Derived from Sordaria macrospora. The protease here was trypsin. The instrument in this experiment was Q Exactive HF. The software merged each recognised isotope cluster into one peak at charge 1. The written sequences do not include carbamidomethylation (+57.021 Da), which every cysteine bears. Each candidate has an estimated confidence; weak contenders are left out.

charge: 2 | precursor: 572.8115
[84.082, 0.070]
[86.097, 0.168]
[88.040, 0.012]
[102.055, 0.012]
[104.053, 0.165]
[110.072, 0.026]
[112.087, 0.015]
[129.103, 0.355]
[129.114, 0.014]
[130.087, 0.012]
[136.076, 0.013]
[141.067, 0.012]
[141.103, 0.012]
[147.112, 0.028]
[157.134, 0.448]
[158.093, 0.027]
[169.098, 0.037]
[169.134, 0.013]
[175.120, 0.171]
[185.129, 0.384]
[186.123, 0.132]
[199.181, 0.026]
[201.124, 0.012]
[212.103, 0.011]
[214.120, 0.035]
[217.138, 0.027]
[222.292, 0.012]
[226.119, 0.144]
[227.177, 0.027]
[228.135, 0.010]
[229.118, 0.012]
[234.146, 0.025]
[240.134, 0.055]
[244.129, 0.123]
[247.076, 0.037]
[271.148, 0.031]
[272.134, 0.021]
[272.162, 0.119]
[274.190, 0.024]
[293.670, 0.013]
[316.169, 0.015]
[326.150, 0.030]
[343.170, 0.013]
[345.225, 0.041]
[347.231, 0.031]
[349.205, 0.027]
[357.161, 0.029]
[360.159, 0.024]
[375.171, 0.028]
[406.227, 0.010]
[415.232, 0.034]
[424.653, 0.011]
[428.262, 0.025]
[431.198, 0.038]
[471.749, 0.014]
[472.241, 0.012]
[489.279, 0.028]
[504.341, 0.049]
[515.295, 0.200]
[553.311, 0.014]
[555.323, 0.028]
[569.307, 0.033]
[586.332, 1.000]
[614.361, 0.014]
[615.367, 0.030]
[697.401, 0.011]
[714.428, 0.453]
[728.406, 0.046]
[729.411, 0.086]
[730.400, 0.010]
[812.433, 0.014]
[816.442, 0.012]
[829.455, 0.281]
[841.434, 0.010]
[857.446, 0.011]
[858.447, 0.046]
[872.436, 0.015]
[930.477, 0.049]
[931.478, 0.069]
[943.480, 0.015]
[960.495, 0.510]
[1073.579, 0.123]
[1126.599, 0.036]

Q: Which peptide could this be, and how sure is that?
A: ALMDKPTNVR
Match probability: 0.99

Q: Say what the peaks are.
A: 175.12 (y1), 274.19 (y2), 489.28 (y4), 586.33 (y5), 293.67 (y5^2), 714.43 (y6), 829.46 (y7), 415.23 (y7^2), 960.50 (y8), 1073.58 (y9), 185.13 (b2), 316.17 (b3), 431.20 (b4), 158.09 (y1-NH3), 569.31 (y5-NH3), 697.40 (y6-NH3), 349.21 (y6-NH3^2), 812.43 (y7-NH3), 406.23 (y7-H2O^2), 471.75 (y8-H2O^2), 472.24 (y8-NH3^2), 271.15 (b5-H2O^2), 157.13 (a2), 186.12 (NV-CO internal), 214.12 (NV internal), 244.13 (DK internal), 247.08 (MD internal), 360.16 (LMD internal), 375.17 (MDK internal), 84.08 (K-NH3 immonium), 86.10 (L/I immonium), 88.04 (D immonium), 104.05 (M immonium), 112.09 (R-NH3 immonium), 129.11 (R immonium)

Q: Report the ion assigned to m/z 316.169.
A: Peak at m/z 316.169, assigned b3: the first 3 residues (ALM), charge 1+.

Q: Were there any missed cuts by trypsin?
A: No, none.